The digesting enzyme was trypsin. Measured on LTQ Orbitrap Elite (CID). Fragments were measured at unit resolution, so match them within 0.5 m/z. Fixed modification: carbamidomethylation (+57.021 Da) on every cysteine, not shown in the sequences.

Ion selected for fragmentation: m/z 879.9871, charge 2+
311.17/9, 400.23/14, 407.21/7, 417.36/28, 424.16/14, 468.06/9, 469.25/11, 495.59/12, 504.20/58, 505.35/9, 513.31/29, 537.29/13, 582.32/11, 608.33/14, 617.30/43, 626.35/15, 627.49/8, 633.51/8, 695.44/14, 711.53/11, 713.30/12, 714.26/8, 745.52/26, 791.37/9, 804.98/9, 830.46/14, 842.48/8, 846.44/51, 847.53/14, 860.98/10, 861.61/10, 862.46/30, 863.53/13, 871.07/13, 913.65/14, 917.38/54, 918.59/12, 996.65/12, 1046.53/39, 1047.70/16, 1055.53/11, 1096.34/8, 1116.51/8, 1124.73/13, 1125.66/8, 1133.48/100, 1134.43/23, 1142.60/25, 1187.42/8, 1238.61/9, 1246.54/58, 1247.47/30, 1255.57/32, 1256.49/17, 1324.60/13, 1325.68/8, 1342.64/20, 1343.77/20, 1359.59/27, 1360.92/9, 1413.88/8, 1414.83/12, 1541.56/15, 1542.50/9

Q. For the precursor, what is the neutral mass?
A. 1757.960 Da, the result of (m/z minus 1.00728) times 2.

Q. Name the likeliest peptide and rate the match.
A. ASAGLIISEATQISAQAK
ID confidence: 0.99

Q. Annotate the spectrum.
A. y4 417.36 | y5 +S 504.20 | y6 +I 617.30 | y7 +Q 745.52 | y8 +T 846.44 | y9 +A 917.38 | y10 +E 1046.53 | y11 +S 1133.48 | y12 +I 1246.54 | y13 +I 1359.59 | b5 400.23 | b6 +I 513.31 | b7 +I 626.35 | b8 +S 713.30 | b9 +E 842.48 | b12 +ATQ 1142.60 | b13 +I 1255.57 | b14 +S 1342.64 | b15 +A 1413.88 | y11-NH3 1116.51 | b7-H2O 608.33 | b8-H2O 695.44 | b13-NH3 1238.61 | b14-H2O 1324.60 | precursor-H2O²⁺ 871.07 | y5 M+1 505.35 | y8 M+1 847.53 | y10 M+1 1047.70 | y11 M+1 1134.43 | y12 M+1 1247.47 | b13 M+1 1256.49 | b14 M+1 1343.77

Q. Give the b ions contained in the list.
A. b5, b6, b7, b8, b9, b12, b13, b14 and b15.

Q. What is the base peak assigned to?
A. The ion y11 accounts for m/z 1133.48: the last 11 residues (SEATQISAQAK), charge 1+.

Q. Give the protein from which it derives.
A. N-ethylmaleimide reductase (nemA, P77258), residues 50 to 67.